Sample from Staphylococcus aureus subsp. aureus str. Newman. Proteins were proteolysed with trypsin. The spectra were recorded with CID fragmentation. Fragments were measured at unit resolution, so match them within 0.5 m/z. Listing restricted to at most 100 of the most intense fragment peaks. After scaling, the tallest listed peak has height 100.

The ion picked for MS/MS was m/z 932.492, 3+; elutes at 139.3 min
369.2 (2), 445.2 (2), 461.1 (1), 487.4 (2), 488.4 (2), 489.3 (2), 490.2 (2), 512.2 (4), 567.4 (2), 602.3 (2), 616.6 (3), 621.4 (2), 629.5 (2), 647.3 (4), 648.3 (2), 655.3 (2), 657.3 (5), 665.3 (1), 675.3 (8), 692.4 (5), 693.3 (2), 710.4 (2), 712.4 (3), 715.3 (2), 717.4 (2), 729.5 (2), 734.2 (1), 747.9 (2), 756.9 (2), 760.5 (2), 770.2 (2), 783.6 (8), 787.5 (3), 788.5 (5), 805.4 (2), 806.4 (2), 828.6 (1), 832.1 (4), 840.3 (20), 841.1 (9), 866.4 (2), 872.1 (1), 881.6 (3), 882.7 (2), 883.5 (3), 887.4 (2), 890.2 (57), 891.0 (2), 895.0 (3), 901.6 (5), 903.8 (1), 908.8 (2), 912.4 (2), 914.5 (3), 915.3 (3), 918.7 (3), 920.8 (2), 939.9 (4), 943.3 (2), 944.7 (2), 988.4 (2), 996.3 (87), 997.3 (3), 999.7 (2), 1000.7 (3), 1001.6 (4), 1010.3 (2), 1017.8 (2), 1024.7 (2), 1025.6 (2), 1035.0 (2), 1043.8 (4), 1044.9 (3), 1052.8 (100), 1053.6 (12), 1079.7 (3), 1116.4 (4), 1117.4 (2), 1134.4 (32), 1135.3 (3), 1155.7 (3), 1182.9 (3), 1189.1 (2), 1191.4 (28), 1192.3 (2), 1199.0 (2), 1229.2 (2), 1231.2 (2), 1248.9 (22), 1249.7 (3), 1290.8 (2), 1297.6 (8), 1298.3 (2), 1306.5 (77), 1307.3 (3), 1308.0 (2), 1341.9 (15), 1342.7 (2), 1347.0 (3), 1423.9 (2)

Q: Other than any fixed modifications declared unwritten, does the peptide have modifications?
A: Yes, this peptide carries a heavy SILAC label on K17 and a heavy SILAC label on K24.

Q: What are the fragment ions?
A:
  512.2 b5-NH3
  675.3 b6-NH3
  692.4 b6
  693.3 b6 13C
  783.6 y13 2+
  840.3 y14 2+
  890.2 y15 2+
  996.3 y17 2+
  1052.8 y18 2+
  1079.7 y8
  1134.4 y19 2+
  1191.4 y20 2+
  1248.9 y21 2+
  1297.6 y22-H2O 2+ or y22-NH3 2+
  1306.5 y22 2+
  1341.9 y23 2+
  1423.9 y11

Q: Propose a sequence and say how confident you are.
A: LADDNYLLVVNAANTEK[Label:13C(6)15N(2)]DFNWILK[Label:13C(6)15N(2)] [0.99]

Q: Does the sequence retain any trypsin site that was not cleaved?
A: Zero missed sites.

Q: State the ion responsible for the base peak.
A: The peak at m/z 1052.8 belongs to y18 2+, i.e. the last 18 residues (LLVVNAANTEKDFNWILK), charge 2+.

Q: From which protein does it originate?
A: Aminomethyltransferase (gcvT, A6QH81), residues 106 to 129.

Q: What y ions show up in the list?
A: y8, y11, y13, y14, y15, y17, y18, y19, y20, y21, y22 and y23.